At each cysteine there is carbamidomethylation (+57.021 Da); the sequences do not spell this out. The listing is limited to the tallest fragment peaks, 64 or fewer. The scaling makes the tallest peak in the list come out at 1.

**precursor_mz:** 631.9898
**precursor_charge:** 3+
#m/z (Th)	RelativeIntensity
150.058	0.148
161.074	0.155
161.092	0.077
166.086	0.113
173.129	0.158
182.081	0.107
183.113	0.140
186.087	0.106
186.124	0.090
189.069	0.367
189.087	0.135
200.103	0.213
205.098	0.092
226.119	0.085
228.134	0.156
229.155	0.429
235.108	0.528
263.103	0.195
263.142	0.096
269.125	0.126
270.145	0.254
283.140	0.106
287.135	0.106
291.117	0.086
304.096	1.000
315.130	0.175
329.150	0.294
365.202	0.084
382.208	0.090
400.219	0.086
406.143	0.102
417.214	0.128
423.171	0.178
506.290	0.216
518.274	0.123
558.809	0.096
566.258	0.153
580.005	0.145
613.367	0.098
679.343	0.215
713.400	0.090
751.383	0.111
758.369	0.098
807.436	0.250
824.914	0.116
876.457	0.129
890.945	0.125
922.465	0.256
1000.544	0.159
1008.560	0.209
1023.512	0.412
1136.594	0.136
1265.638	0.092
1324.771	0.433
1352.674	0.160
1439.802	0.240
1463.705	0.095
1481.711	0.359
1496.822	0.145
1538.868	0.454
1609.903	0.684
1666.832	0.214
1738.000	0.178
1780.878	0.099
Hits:
- LNGKESELTDKLREDF: very high, 99%
Formula: C81H132N22O30; Theoretical neutral mass: 1892.9480 Da; Mass error: -0.2 ppm; Matched intensity: 26%; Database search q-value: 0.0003; Source protein: Sodium/potassium-transporting ATPase subunit alpha (eat-6, Q27461); Residues: 496-511; Measured neutral mass: 1892.948 Da; Order not fixed by the main ion series: G3-K4, R13-D15
Annotated peaks: 1023.512 [y8+]; 1481.711 [y12+]; 922.465 [y7+]; 807.436 [y6+]; 679.343 [y5+]; 1666.832 [y14+]; 263.103 [y2-H2O+]; 1352.674 [y11+]; 228.134 [b2+]; 566.258 [y4+]; 1136.594 [y9+]; 890.945 [y15++]; 824.914 [y14-H2O++]; 166.086 [y1+]; 1780.878 [y15+]; 758.369 [b7+]; 1463.705 [y12-H2O+]; 1265.638 [y10+]

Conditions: Sample origin: Caenorhabditis elegans. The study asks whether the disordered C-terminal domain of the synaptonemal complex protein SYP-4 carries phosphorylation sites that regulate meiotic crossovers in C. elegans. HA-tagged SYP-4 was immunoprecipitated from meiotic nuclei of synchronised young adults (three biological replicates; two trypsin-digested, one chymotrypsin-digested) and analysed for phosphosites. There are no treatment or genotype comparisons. Experimental condition: strain: syp-4::ha(ie29); gfp::cosa-1(meIs8); genotype: HA-tagged SYP-4, GFP-tagged COSA-1; material: meiotic nuclei from germline; time: young adult (48 hours after L1); medium: peptone-enriched nematode growth medium with E. coli OP50; treatment: bait: anti-HA antibody (SYP-4::HA); extract: anti-HA immunoprecipitation, in-gel digestion. Proteolysis was carried out with chymotrypsin.